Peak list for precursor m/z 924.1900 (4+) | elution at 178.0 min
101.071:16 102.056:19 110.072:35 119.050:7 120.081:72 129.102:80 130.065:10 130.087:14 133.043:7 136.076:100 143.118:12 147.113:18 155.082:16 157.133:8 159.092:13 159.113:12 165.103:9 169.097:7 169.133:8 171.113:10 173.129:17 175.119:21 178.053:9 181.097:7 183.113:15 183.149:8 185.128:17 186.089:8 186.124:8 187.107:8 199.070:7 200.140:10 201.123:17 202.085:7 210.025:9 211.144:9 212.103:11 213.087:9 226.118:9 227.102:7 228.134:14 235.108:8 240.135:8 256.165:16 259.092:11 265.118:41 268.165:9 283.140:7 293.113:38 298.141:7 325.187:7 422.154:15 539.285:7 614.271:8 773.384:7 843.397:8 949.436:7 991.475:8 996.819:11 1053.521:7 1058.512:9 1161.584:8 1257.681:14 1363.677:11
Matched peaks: 147.11 y1; 539.29 y5; 773.38 y7; 1058.51 y28(3+); 293.11 b2; 422.15 b3; 129.10 y1-H2O; 130.09 y1-NH3; 265.12 a2; 101.07 imm Q; 102.06 imm E; 110.07 imm H; 120.08 imm F; 136.08 imm Y
Possible sequences:
1. YEEVSVSGFEEFHRAVEQHNGKTIFAYFTGSK (weak)
Observed mass: 3692.731 Da

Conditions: Source organism: Homo sapiens. Sample conditions: material: peripheral blood mononuclear cells; treatment: inflammatory stimulation; extract: cytoplasmic protein fraction; method: Q Exactive, shotgun LC-MS/MS. The proteins were cleaved with trypsin. The method of fragmentation was HCD.